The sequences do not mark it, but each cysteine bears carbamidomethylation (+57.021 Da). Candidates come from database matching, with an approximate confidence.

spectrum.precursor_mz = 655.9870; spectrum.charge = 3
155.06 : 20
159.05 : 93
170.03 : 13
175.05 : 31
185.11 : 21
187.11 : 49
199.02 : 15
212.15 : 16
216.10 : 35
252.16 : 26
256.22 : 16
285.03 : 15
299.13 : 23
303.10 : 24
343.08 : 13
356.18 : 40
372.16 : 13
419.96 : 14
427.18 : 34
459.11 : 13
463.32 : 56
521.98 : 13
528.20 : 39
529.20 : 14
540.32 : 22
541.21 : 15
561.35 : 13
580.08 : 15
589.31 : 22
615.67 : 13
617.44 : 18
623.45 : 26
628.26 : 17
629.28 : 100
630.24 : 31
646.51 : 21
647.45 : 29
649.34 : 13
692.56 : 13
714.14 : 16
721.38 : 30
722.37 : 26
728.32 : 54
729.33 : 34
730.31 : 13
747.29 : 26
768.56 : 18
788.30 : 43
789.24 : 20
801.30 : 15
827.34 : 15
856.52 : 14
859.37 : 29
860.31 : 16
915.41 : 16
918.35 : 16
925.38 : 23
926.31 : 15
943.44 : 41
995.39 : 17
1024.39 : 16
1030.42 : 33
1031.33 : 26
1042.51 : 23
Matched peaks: 155.06: y1 | 159.05: a2 | 187.11: b2 | 212.15: y2 | 299.13: y3 | 343.08: b4-H2O | 356.18: y4 | 427.18: y5 | 528.20: y6 | 529.20: y6 iso1 | 629.28: y7 | 630.24: y7 iso1 | 728.32: y8 | 729.33: y8 iso1 | 856.52: y9 | 918.35: b10-H2O | 943.44: y10 | 1030.42: y11 | 1031.33: y11 iso1
Peptide call: SVSSQSSSSVSSQVTTAGSGK[Label:13C(6)15N(2)], 0.99
Calculated mass: 1964.9378 Da | Bonds covered: 12 of 20 | Source protein: CDKN2A-interacting protein (CDKN2AIP, Q9NXV6) | Protein positions: 209-229 | Taxon: Homo sapiens | Observed mass: 1964.939 Da | Order not shown by the fragments: S1-V2, S3-V10

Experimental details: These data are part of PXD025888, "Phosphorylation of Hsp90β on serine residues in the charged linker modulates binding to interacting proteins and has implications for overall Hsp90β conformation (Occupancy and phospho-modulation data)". Derived from Homo sapiens. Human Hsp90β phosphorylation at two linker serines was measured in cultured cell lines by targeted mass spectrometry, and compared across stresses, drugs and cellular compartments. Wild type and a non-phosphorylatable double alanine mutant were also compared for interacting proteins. Analysis was carried out on Orbitrap Fusion. MS2 resolution: low (0.5 m/z tolerance).